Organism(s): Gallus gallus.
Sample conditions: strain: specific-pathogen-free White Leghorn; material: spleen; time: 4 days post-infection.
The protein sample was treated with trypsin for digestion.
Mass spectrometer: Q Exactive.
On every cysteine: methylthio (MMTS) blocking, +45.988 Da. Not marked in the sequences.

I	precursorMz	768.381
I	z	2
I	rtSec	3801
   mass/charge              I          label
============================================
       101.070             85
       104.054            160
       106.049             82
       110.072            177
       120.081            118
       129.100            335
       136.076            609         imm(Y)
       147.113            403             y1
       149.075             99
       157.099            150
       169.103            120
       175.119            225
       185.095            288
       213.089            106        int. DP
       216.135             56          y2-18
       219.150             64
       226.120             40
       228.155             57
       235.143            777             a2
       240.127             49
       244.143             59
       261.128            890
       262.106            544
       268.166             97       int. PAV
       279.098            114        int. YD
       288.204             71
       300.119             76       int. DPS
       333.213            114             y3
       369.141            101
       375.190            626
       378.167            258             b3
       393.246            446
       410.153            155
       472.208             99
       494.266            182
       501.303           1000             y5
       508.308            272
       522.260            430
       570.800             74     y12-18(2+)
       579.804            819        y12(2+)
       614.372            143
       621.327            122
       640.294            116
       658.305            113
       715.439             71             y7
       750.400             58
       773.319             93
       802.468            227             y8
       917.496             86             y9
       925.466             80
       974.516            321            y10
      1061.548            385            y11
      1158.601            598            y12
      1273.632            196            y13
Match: VYDPSGDSTLPAVSK
Certainty: 99%
Theoretical neutral mass: 1534.7515 Da
Bonds covered: 10 of 14
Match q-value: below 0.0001
Protein match: Nucleolar protein 58 (NOP58, A0A8V1A6A3)
Species: Gallus gallus
Precursor neutral mass: 1534.747 Da
Order taken from the database: V1-Y2, T9-L10, P11-A12, V13-S14